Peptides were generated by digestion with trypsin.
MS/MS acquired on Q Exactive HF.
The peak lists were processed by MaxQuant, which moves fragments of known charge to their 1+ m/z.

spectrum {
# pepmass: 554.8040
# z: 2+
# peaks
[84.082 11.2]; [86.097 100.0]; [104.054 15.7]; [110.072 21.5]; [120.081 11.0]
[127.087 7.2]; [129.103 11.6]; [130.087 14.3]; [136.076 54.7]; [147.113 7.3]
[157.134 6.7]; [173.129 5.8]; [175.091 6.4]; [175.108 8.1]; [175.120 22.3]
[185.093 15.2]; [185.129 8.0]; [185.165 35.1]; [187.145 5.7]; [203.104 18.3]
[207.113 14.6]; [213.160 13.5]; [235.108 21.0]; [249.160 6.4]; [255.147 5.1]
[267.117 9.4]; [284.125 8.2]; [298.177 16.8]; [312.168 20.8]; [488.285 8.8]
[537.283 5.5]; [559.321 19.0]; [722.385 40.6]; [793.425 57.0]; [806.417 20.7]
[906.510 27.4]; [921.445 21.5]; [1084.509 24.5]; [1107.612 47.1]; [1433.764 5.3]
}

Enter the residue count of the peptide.
Residue count: 10.

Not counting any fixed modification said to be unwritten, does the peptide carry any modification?
No modifications to list.

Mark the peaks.
86.097: immonium L/I | 136.076: immonium Y | 157.134: internal IA-CO | 175.108: a2 | 175.120: y1 | 185.093: b2-H2O | 185.129: internal IA | 203.104: b2 | 207.113: internal AY-CO | 235.108: internal AY | 298.177: b3-H2O | 488.285: y4 | 559.321: y5 | 722.385: y6 | 793.425: y7 | 906.510: y8

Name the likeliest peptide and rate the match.
1) TTIAYALAER | 99%

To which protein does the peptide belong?
Adenylyl-sulfate kinase (sat/cysC, A0ABY3YXN9), residues 41 to 50.

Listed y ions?
y1, y4, y5, y6, y7 and y8.

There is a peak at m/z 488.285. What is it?
m/z 488.285 is y4: the last 4 residues (LAER), charge 1+.